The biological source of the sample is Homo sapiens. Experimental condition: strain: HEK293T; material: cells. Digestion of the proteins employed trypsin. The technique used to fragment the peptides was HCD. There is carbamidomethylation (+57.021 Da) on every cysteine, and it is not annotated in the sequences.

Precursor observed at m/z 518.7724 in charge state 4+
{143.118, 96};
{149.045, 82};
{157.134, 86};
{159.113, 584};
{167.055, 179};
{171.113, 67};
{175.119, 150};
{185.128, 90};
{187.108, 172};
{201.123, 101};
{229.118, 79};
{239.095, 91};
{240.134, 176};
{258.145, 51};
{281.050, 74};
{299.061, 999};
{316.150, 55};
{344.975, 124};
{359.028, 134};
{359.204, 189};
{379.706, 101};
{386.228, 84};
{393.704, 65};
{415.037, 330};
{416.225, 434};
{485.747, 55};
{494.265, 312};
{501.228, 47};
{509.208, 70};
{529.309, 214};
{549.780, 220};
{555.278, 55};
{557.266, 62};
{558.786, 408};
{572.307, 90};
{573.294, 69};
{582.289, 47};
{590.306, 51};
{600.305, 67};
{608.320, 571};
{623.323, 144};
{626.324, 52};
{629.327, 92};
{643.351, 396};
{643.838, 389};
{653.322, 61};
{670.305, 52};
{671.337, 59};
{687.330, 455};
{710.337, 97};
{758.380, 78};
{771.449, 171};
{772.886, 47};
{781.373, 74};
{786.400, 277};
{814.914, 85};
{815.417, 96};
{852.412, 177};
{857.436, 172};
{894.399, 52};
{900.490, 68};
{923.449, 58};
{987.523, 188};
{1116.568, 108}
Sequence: SVEKENVAVESEKNLGPSR
Reliability: secure, 99%
Lower-ranked matches: nothing close
Mods: none | Calculated mass: 2071.0546 Da | Intensity explained: 66% | Taxon: Homo sapiens
Labelled peaks:
143.118: internal VA-CO
159.113: a2
171.113: internal VA
175.119: y1
187.108: b2
201.123: internal VE-CO
229.118: internal VE
240.134: internal EK-H2O
258.145: internal EK
316.150: b3
359.204: y3
386.228: y7^2
393.704: b7^2
416.225: y4
485.747: y9-NH3^2
494.265: y9^2
501.228: internal EKEN
529.309: y5
549.780: y10-H2O^2
555.278: b5-H2O
558.786: y10^2
573.294: b5
608.320: y11^2
626.324: y6-NH3
629.327: y17^3
643.351: y6
643.838: y12^2
670.305: b6-NH3
687.330: b6
771.449: y7
786.400: b7
814.914: y15^2
815.417: y15^2 iso1
857.436: b8
900.490: y8
987.523: y9
1116.568: y10